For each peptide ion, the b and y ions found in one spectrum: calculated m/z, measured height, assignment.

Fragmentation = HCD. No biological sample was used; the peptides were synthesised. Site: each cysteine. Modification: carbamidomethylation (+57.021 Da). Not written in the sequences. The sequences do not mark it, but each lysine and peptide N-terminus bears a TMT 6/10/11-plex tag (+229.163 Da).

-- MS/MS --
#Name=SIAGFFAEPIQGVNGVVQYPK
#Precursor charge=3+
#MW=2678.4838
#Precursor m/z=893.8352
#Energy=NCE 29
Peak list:
376.276:37 = y1; 430.286:8 = b2; 473.328:100 = y2; 501.323:6 = b3; 558.345:6 = b4; 636.392:31 = y3
705.413:20 = b5; 764.450:30 = y4; 852.482:19 = b6; 863.519:42 = y5; 923.519:24 = b7; 962.587:5 = y6
1019.609:9 = y7; 1052.561:97 = b8; 1133.652:15 = y8; 1262.698:26 = b10; 1289.741:4 = y10; 1390.757:7 = b11
1546.847:5 = b13

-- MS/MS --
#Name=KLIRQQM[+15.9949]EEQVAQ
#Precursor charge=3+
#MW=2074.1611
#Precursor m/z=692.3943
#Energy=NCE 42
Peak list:
147.076:100 = y1; 218.114:54 = y2; 294.218:4 = b1++; 317.182:2 = y3; 350.760:4 = b2++; 407.302:5 = b3++
485.352:7 = b4++; 549.382:8 = b5++; 587.428:7 = b1; 613.411:13 = b6++; 686.929:3 = b7++; 700.512:4 = b2
751.450:8 = b8++; 813.596:4 = b3; 815.971:31 = b9++; 880.000:19 = b10++; 929.535:2 = b11++; 969.697:1 = b4

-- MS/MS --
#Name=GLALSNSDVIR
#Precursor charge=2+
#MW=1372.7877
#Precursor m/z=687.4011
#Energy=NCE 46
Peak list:
175.119:100 = y1; 287.192:58 = b1; 288.203:19 = y2; 387.271:55 = y3; 400.276:59 = b2; 471.313:93 = b3
502.298:5 = y4; 584.397:43 = b4; 589.330:4 = y5; 671.429:19 = b5; 703.373:2 = y6; 785.472:9 = b6
790.405:5 = y7; 872.504:4 = b7; 903.489:3 = y8; 974.527:4 = y9; 987.531:27 = b8; 1087.611:2 = y10

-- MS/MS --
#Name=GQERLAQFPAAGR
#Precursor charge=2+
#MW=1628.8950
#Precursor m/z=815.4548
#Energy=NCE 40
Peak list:
175.119:100 = y1; 232.140:14 = y2; 287.192:19 = b1; 303.178:13 = y3; 415.250:12 = b2; 471.267:32 = y5
506.790:25 = b7++; 543.812:26 = y10++; 544.293:23 = b3; 580.325:21 = b8++; 618.336:16 = y6; 628.851:28 = b9++
664.370:30 = b10++; 699.888:13 = b11++; 700.394:20 = b4; 728.399:19 = b12++; 746.394:14 = y7; 817.432:16 = y8
884.515:11 = b6; 930.516:30 = y9; 1012.574:17 = b7; 1159.642:7 = b8; 1455.791:31 = b12

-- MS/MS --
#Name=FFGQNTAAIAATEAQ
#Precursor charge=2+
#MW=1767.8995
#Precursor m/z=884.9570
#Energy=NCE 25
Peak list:
147.076:35 = y1; 218.114:52 = y2; 347.156:10 = y3; 377.239:3 = b1; 448.204:23 = y4; 519.241:13 = y5
524.307:3 = b2; 703.362:23 = y7; 709.387:8 = b4; 774.399:2 = y8; 823.430:7 = b5; 924.478:12 = b6
995.515:30 = b7; 1066.552:100 = b8; 1179.636:72 = b9; 1250.673:45 = b10; 1321.710:32 = b11; 1422.758:12 = b12
1551.800:12 = b13; 1622.838:3 = b14

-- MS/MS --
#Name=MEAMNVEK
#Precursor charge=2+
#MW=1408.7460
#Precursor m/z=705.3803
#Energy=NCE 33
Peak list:
361.211:73 = b1; 376.276:100 = y1; 490.253:96 = b2; 505.318:64 = y2; 561.290:63 = b3; 604.387:31 = y3
692.331:60 = b4; 718.430:54 = y4; 806.374:59 = b5; 849.470:32 = y5; 905.442:40 = b6; 920.507:45 = y6
1034.485:40 = b7; 1049.550:39 = y7

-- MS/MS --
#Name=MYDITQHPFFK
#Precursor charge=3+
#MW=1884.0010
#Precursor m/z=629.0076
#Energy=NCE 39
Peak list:
335.710:2 = y3++; 361.211:26 = b1; 376.276:64 = y1; 384.236:26 = y4++; 452.766:4 = y5++; 523.344:89 = y2
524.274:10 = b2; 559.779:6 = b7++; 567.319:3 = y7++; 639.301:89 = b3; 670.413:47 = y3; 752.385:33 = b4
767.465:100 = y4; 853.433:28 = b5; 904.524:2 = y5; 981.491:33 = b6; 1118.550:2 = b7

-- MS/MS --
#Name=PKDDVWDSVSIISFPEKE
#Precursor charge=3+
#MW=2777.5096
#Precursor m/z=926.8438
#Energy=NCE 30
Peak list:
366.210:13 = y4++; 400.258:16 = b3++; 439.745:4 = y5++; 457.771:20 = b4++; 505.318:10 = y2; 507.305:5 = b5++
600.345:5 = b6++; 634.361:4 = y3; 657.858:37 = b7++; 701.374:28 = b8++; 731.414:100 = y4; 750.909:25 = b9++
794.425:42 = b10++; 799.508:3 = b3; 850.967:18 = b11++; 878.482:28 = y5; 907.509:17 = b12++; 914.535:3 = b4
951.025:6 = b13++; 965.514:44 = y6; 1013.603:2 = b5; 1078.598:20 = y7; 1191.682:5 = y8; 1278.714:6 = y9
1700.926:1 = b11

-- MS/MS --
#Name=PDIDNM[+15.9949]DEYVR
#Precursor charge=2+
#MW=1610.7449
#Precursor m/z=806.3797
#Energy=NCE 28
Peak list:
175.119:43 = y1; 274.187:5 = y2; 437.251:28 = y3; 442.250:99 = b2; 555.334:14 = b3; 566.293:100 = y4
670.361:87 = b4; 681.320:5 = y5; 784.404:15 = b5; 931.439:5 = b6; 942.399:30 = y7; 1046.466:22 = b7
1057.426:4 = y8; 1170.510:18 = y9; 1175.509:9 = b8; 1338.572:5 = b9; 1437.641:7 = b10

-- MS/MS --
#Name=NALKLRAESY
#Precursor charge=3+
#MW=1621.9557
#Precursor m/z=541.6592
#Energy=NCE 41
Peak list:
182.081:34 = y1; 269.113:19 = y2; 344.213:25 = b1; 415.250:35 = b2; 443.300:100 = b4++; 499.842:34 = b5++
528.334:23 = b3; 548.322:3 = y7++; 625.294:7 = y5; 640.382:14 = y9++; 738.378:12 = y6

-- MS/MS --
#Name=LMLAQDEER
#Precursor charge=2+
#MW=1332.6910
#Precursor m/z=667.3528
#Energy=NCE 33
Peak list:
175.119:75 = y1; 304.162:93 = y2; 343.254:73 = b1; 433.204:96 = y3; 474.295:53 = b2; 548.231:8 = y4
587.379:60 = b3; 676.290:8 = y5; 747.327:17 = y6; 786.474:30 = b5; 860.411:24 = y7; 901.501:100 = b6
991.451:77 = y8; 1030.544:61 = b7; 1159.587:33 = b8